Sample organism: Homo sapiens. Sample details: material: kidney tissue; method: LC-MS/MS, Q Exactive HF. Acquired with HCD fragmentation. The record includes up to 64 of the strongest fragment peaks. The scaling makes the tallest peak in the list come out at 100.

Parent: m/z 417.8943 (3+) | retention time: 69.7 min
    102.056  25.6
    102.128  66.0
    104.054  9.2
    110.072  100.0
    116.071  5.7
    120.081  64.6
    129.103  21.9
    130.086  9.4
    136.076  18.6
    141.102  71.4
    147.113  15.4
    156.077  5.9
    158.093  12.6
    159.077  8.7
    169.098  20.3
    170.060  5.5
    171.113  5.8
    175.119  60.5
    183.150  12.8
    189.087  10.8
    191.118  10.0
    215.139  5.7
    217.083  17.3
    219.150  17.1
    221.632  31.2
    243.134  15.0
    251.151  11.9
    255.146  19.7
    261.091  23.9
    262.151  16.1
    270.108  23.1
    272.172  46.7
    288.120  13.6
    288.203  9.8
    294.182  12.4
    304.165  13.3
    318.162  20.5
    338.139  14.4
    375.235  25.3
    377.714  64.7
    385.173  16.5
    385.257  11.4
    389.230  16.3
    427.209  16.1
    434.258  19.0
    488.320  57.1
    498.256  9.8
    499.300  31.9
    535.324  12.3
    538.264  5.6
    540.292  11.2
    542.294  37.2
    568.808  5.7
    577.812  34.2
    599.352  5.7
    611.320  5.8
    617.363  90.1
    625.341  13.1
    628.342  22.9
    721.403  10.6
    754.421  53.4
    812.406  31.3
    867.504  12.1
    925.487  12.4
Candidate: PASELHELLSR - very strong, 99%
Molecular formula: C54H90N16O18
Calculated monoisotopic mass: 1250.6619 Da
Share of listed intensity explained: 57%
Bond coverage: 9 of 10
From protein: Serine/threonine-protein phosphatase 2A 56 kDa regulatory subunit beta isoform (PPP2R5B, Q15173)
Species: Homo sapiens
Order not shown by the fragments: S3-E4
Assigned peaks:
m/z 110.07: imm(H)
m/z 617.36: y(5)
m/z 141.10: a(2)
m/z 377.71: y(6)(2+)
m/z 175.12: y(1)
m/z 488.32: y(4)
m/z 754.42: y(6)
m/z 542.29: y(9)(2+)
m/z 577.81: y(10)(2+)
m/z 102.06: imm(E)
m/z 375.24: y(3)
m/z 270.11: internal ASE-H2O
m/z 318.16: b(6)(2+)
m/z 169.10: b(2)
m/z 434.26: y(7)(2+)
m/z 217.08: internal SE
m/z 385.17: b(4)
m/z 262.15: y(2)
m/z 243.13: internal EL
m/z 288.12: internal ASE
m/z 158.09: y(1)-NH3
m/z 867.50: y(7)
m/z 251.15: internal LH
m/z 189.09: internal SE-CO
m/z 498.26: b(5)
m/z 159.08: internal AS
m/z 215.14: internal EL-CO
m/z 568.81: y(10)-H2O(2+)
m/z 599.35: y(5)-H2O